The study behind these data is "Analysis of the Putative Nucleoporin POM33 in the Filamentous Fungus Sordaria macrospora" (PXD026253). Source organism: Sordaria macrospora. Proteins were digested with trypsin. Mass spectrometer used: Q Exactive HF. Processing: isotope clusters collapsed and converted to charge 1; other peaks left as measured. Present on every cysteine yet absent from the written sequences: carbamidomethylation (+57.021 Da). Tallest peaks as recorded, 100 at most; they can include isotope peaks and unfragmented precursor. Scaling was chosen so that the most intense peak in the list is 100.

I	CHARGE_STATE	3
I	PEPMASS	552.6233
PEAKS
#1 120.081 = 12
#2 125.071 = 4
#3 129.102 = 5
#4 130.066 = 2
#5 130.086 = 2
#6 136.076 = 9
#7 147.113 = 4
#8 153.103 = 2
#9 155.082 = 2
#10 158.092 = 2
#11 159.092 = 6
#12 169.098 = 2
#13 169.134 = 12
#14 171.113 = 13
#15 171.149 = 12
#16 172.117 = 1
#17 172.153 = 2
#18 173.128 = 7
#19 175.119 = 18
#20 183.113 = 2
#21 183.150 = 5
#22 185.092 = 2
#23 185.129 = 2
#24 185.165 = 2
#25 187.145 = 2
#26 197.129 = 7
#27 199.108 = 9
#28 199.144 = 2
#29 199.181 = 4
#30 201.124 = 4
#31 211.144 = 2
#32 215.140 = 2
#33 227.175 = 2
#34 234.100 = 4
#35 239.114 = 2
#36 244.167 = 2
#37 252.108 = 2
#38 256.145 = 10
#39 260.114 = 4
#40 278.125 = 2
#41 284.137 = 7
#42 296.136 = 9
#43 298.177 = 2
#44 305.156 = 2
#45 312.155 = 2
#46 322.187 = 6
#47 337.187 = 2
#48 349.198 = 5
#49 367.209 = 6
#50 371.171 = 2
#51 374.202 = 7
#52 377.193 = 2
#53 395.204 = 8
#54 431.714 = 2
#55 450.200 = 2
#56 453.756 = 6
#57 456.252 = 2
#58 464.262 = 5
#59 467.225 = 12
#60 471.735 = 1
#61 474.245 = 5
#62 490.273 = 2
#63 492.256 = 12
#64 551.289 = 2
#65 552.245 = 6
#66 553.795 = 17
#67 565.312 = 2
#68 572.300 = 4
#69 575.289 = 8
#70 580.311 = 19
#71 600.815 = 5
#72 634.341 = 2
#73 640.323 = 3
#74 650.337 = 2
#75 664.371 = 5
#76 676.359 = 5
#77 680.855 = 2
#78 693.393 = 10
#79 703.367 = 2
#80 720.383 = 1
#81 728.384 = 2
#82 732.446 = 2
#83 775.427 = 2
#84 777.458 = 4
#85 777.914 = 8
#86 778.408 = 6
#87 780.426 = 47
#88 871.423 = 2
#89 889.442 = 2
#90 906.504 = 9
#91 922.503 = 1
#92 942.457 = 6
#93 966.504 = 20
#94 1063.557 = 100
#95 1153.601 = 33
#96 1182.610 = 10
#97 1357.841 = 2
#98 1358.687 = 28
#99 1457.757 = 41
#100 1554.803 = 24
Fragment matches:
ion	m/z
y1 +R	175.119
y3 +YE	467.225
y4 +I	580.311
y5 +I	693.393
y6 +S	780.426
y7 +W	966.504
y8 +P	1063.557
y9^2 +H	600.815
y11 +GT	1358.687
y12 +V	1457.757
y13 +P	1554.803
y13^2	777.914
b2 +TP	199.108
b3 +V	298.177
b5 +GT	456.252
y1-17	158.092
y3-17	450.200
y5-17	676.359
y9-18	1182.610
y12-18^2	720.383
b4-18	337.187
b6-18	575.289
a2	171.113
internal-PV-28	169.134
internal-SI-28	173.128
internal-SI-18	183.113
internal-PV	197.129
internal-II-28	199.181
internal-SI	201.124
internal-II	227.175
internal-TH	239.114
internal-PW-28	256.145
internal-GTH-18	278.125
internal-PW	284.137
internal-GTH	296.136
internal-PWS	371.171
internal-VGTH	395.204
internal-PVGTH	492.256
imm Y	136.076
imm W	159.092
a2 iso1	172.117
First choice: TPVGTHPWSIIYER
Conf.: near certain, 99%
Theoretical neutral mass: 1654.8467 Da
Precursor error: +0.8 ppm
Cleavages seen: 11 of 13
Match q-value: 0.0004
Source protein: Tryptophan synthase beta chain-like PALP domain-containing protein (SMACR_03112, A0A8S8ZWL8)
Protein positions: 286-299
Taxon: Sordaria macrospora
Residues the ladder does not order: G4-T5, Y12-E13